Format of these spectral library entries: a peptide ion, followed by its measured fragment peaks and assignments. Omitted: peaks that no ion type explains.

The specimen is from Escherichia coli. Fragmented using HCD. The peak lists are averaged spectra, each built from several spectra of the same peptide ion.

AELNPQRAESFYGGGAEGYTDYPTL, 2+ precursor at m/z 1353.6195
(330.203, 100) (y3)
(199.108, 37) (int(PT))
(2213.979, 28) (b21)
(1406.670, 27) (b12)
(1009.505, 22) (b9)
(852.481, 22) (a8)
(493.266, 20) (y4)
(233.150, 19) (y2)
(1243.608, 19) (b11)
(1777.821, 16) (b17)
(1463.691, 12) (b13)
(1648.771, 12) (b16)
(1997.905, 11) (b19)
(312.192, 10) (y3-H2O)
(201.087, 10) (b2)
(1378.671, 10) (a12)
(1096.539, 10) (b10)
(1520.714, 9) (b14)
(428.214, 9) (b4)
(1215.607, 7) (a11)
(212.103, 7) (int(NP))
(261.124, 6) (int(YP))
(880.459, 6) (b8)
(215.139, 5) (y2-H2O)
(314.172, 5) (b3)
(226.119, 5) (int(PQ))
(233.127, 4) (int(YP-CO))
Estimated probability: 99%

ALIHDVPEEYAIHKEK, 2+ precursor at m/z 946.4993
(1243.632, 100) (y10)
(550.298, 77) (b5)
(649.367, 70) (b6)
(797.897, 47) (y13^2+)
(253.093, 41) (int(HD))
(541.310, 41) (y4)
(1457.727, 30) (y12)
(352.161, 29) (int(HDV))
(435.271, 27) (b4)
(1342.700, 24) (y11)
(366.177, 21) (int(IHD))
(266.161, 21) (int(HK))
(404.252, 20) (y3)
(621.373, 18) (a6)
(185.128, 18) (b2)
(407.277, 16) (a4)
(937.493, 13) (p-H2O^2+)
(808.930, 13) (b14^2+)
(251.150, 12) (int(IH))
(1594.791, 12) (y13)
(854.440, 11) (y14^2+)
(1351.693, 10) (b12)
(157.134, 9) (a2)
(465.248, 9) (int(IHDV))
(873.450, 9) (b15^2+)
(654.398, 9) (y5)
(1238.602, 9) (b11)
(888.496, 8) (y7)
(276.156, 8) (y2)
(258.146, 7) (y2-H2O)
(1225.624, 7) (y10-H2O)
(147.113, 7) (y1)
(223.156, 6) (int(IH-CO))
(788.895, 6) (y13-H2O^2+)
(1017.536, 6) (y8)
(703.336, 5) (int(PEEYAI))
(136.076, 5) (imm. Y)
(395.204, 5) (int(HKE))
(523.301, 5) (y4-H2O)
Estimated probability: 99%

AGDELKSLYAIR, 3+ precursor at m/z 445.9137
(136.077, 100) (imm. Y)
(722.424, 81) (y6)
(522.308, 49) (y4)
(175.120, 42) (y1)
(359.243, 41) (y3)
(129.067, 35) (b2)
(850.521, 33) (y7)
(632.852, 29) (y11^2+)
(101.072, 28) (a2)
(302.100, 27) (int(GDE))
(635.390, 19) (y5)
(288.205, 16) (y2)
(425.764, 13) (y7^2+)
(538.310, 12) (y9-NH3^2+)
(537.823, 11) (y9-H2O^2+)
(102.056, 11) (imm. E)
(604.348, 11) (y10^2+)
(244.095, 10) (b3)
(701.350, 8) (b7)
(271.178, 7) (y2-NH3)
(482.307, 7) (y8^2+)
Estimated probability: 99%

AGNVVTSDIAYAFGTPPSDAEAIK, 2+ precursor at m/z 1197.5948
(927.478, 100) (y9)
(342.177, 26) (b4)
(1085.548, 25) (y11)
(1232.616, 23) (y12)
(243.109, 21) (b3)
(1303.651, 20) (y13)
(314.182, 18) (a4)
(1466.715, 17) (y14)
(1537.753, 17) (y15)
(531.314, 12) (y5)
(441.246, 11) (b5)
(597.251, 9) (int(PPSDAE))
(744.351, 8) (b8)
(1028.524, 8) (y10)
(1953.941, 8) (y19)
(424.219, 7) (b5-NH3)
(397.172, 7) (int(PPSD))
(857.435, 7) (b9)
(830.423, 7) (y8)
(909.467, 6) (y9-H2O)
(542.293, 5) (b6)
(413.251, 5) (a5)
(331.234, 4) (y3)
(726.341, 4) (b8-H2O)
(271.140, 3) (int(GNV))
(460.277, 3) (y4)
Estimated probability: 99%

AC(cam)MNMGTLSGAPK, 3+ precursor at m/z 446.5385
(244.165, 100) (y2)
(104.053, 67) (imm. M)
(459.256, 61) (y5)
(232.075, 43) (b2)
(129.102, 32) (y1-H2O)
(147.113, 30) (y1)
(372.224, 24) (y4)
(712.399, 22) (y8-H2O)
(226.155, 21) (y2-H2O)
(477.158, 19) (b4)
(204.080, 18) (a2)
(572.339, 17) (y6)
(133.043, 14) (imm. C(cam))
(130.086, 13) (y1-NH3)
(843.440, 10) (y9-H2O)
(406.121, 9) (int(C(cam)MN))
(673.388, 9) (y7)
(957.482, 8) (y10-H2O)
(315.203, 8) (y3)
Estimated probability: 99%